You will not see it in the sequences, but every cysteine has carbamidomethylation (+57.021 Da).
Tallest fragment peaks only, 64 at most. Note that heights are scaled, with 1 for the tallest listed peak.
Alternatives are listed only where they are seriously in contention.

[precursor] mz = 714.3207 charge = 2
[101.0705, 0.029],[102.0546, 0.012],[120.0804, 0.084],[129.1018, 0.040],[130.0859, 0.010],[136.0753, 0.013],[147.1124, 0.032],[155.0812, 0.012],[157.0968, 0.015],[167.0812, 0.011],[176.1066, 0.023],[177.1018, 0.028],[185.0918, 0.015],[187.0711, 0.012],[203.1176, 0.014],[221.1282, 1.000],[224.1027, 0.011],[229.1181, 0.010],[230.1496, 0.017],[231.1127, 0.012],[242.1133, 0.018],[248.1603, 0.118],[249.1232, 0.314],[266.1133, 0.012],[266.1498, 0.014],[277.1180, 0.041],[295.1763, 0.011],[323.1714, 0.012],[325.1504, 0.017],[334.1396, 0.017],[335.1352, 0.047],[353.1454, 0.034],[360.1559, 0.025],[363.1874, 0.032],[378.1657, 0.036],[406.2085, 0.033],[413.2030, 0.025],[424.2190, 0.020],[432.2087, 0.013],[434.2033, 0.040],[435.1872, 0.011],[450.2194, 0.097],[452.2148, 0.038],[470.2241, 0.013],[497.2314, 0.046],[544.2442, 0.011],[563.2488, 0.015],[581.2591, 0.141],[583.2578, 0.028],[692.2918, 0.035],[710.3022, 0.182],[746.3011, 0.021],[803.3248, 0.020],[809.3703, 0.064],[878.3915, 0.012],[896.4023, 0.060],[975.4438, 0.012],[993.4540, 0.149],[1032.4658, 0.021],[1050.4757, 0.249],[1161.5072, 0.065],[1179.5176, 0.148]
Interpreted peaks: imm. E (102.0546) | imm. F (120.0804) | y1-H2O (129.1018) | y1-NH3 (130.0859) | y1 (147.1124) | internal GP (155.0812) | internal PS-CO (157.0968) | internal PS-H2O (167.0812) | internal PS (185.0918) | internal EG (187.0711) | a2 (221.1282) | internal GPS-H2O (224.1027) | internal VE (229.1181) | y2-H2O (230.1496) | b2-H2O (231.1127) | internal GPS (242.1133) | y2 (248.1603) | b2 (249.1232) | internal FE (277.1180) | internal FEG (334.1396) | b3-H2O (360.1559) | y3 (363.1874) | b3 (378.1657) | internal PSVE (413.2030) | y4-H2O (432.2087) | b4 (435.1872) | y4 (450.2194) | y9^2+ (497.2314) | internal PSVEM (544.2442) | y5-H2O (563.2488) | y5 (581.2591) | y6-H2O (692.2918) | y6 (710.3022) | y7 (809.3703) | y8-H2O (878.3915) | y8 (896.4023) | y9-H2O (975.4438) | y9 (993.4540) | y10-H2O (1032.4658) | y10 (1050.4757) | y11-H2O (1161.5072) | y11 (1179.5176)
Putative IDs: {"TFEGPSVEMSDTK": "firm"}
PTMs: none
Calculated mass: 1426.6286 Da
Precursor error: -1.2 ppm
Observed mass: 1426.627 Da
Residues whose order the peaks leave open: T1-F2

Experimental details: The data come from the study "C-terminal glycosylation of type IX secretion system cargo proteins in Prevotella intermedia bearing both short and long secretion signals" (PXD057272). In terms of species, the sample is from Prevotella intermedia ATCC 25611 = DSM 20706. Experimental condition: strain: ATCC 25611; medium: brain-heart infusion and tryptic soy broth with hemin, vitamin K and cysteine; time: 24 h growth. Peptides were produced with trypsin as the protease. Instrument of acquisition: Orbitrap Fusion Lumos.